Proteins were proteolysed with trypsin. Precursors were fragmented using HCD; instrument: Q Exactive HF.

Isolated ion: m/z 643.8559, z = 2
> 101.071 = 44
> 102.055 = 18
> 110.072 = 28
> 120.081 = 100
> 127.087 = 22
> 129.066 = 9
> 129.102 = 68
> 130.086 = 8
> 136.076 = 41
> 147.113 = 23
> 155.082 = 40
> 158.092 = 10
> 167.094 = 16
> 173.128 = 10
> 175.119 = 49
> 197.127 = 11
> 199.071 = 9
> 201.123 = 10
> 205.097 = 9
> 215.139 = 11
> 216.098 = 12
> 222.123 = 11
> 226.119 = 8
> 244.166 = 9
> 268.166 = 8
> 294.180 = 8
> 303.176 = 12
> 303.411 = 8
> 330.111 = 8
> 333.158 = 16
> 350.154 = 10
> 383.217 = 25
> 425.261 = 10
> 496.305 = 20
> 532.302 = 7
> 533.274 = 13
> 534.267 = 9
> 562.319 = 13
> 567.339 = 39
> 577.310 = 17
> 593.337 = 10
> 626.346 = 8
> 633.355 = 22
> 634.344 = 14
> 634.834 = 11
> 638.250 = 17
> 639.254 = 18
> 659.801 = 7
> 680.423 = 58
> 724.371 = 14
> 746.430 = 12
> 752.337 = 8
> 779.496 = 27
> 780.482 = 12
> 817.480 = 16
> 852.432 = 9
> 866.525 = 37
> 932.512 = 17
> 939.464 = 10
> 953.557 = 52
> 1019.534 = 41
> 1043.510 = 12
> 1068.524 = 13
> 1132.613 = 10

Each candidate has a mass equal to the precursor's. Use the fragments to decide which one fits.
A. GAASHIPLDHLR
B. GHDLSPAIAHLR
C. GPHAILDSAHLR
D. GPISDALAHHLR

GPISDALAHHLR (D). Matches (b and y ions) = 3 for A, 4 for B, 5 for C and 11 for D.

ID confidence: 99%
Peak assignments: 175.119 is y(1), 425.261 is y(3), 562.319 is y(4), 633.355 is y(5), 746.430 is y(6), 817.480 is y(7), 932.512 is y(8), 1019.534 is y(9), 1132.613 is y(10), 155.082 is b(2), 268.166 is b(3), 158.092 is y(1)-NH3, 127.087 is a(2), 634.834 is precursor-H2O^2, 110.072 is imm. H